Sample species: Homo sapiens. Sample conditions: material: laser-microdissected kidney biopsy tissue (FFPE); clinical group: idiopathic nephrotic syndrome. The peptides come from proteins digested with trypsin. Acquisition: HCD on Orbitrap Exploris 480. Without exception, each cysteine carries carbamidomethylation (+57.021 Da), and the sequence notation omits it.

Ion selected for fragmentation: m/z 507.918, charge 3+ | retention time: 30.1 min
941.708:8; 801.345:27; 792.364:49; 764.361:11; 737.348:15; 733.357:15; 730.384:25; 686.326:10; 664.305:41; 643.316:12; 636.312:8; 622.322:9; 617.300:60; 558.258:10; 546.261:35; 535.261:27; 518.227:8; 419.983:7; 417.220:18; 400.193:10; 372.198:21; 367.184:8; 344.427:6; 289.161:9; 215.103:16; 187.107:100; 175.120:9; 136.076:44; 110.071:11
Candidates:
  RSQYEQLAEQNR [firm]
Matched intensity: 57%
Bond coverage: 9 of 11
Protein match: Keratin, type I cytoskeletal 10 (KRT10, P13645)
Protein positions: 322-333
Residues the ladder does not order: R1-Q3
Explained peaks:
136.076 imm. Y
175.120 y1
289.161 y2
372.198 b3
400.193 y3-NH3
417.220 y3
535.261 b4
546.261 y4
617.300 y5
636.312 a5
664.305 b5
730.384 y6
792.364 b6